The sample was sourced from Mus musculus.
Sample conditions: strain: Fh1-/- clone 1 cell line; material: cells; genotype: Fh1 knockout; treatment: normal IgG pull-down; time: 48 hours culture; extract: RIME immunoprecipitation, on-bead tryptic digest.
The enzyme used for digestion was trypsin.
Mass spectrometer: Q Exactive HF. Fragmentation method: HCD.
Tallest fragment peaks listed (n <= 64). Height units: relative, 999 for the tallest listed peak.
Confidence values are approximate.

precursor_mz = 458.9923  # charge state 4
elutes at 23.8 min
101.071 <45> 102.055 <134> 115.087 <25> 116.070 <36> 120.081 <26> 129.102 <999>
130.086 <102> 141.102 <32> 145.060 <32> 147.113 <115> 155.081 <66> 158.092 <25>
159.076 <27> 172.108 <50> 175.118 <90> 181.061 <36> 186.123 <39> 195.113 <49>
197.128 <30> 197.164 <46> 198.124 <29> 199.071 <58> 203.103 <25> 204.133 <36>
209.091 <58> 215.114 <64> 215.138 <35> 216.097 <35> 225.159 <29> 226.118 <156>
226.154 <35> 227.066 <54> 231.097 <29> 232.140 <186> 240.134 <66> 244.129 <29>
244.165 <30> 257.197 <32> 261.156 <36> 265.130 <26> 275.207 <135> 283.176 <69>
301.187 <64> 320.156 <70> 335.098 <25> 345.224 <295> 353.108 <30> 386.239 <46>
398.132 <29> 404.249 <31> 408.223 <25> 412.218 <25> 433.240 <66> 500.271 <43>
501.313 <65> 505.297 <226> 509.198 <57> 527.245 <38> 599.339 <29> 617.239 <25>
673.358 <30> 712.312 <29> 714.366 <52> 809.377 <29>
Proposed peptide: KIEEVDKEDEITEKK, 99%
Modifications: none
Elemental formula: C78H133N19O31
Mass error: -0.8 ppm
Bond coverage: 7 of 14
Protein match: Nucleolar protein 58 (Nop58, Q6DFW4)
Residues: 444-458
Organism: Mus musculus
Measured neutral mass: 1831.940 Da
Order not shown by the fragments: K1-E4, K7-I11
Interpreted peaks:
- 102.055: Imm-E
- 129.102: y1-H2O
- 130.086: y1-NH3
- 147.113: y1
- 225.159: b2-NH3
- 257.197: y2-H2O
- 275.207: y2
- 386.239: y3-H2O
- 404.249: y3
- 500.271: b4
- 505.297: y4
- 599.339: b5
- 714.366: b6